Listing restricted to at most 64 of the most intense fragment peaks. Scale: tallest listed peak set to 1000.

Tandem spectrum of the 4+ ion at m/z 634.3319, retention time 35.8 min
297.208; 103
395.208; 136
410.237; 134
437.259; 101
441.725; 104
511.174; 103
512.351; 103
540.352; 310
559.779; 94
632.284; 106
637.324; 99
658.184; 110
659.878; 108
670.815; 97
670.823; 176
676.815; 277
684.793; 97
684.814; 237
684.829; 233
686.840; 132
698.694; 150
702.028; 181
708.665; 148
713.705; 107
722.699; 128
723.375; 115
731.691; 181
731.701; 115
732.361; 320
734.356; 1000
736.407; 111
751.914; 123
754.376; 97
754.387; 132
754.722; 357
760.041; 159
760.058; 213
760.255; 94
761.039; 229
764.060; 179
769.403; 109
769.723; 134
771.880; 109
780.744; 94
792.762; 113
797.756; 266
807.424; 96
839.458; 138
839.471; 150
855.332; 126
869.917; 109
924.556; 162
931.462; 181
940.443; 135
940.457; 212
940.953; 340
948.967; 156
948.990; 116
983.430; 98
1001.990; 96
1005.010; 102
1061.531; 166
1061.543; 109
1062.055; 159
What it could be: {"ALRNYEYYASHVPESVKNALIP": 0.90}
PTMs: none
Calculated monoisotopic mass: 2533.2965 Da
Precursor error: +0.8 ppm
Matched intensity: 25%
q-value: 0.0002
Species: Mus musculus
Order not shown by the fragments: A1-H11, P13-V16, K17-N18, I21-P22
What each peak is:
  684.814 b11(2+)
  734.356 b12(2+)
  940.457 b16(2+)
  1061.531 b18(2+)
  731.691 b19(3+)
  769.403 b20(3+)
  437.259 b4-18
  931.462 b16-18(2+)
  395.208 int. ASHV
  940.953 b16(2+) iso1

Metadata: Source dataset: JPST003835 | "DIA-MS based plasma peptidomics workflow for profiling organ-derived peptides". Sample: Mus musculus. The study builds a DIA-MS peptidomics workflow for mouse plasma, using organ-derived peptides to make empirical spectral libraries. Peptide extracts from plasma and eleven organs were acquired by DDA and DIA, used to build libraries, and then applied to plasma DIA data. Sample details: material: liver; extract: endogenous peptide extract. The peptides under study were measured in the absence of a protease digestion step. What were the spectra measured on? timsTOF HT.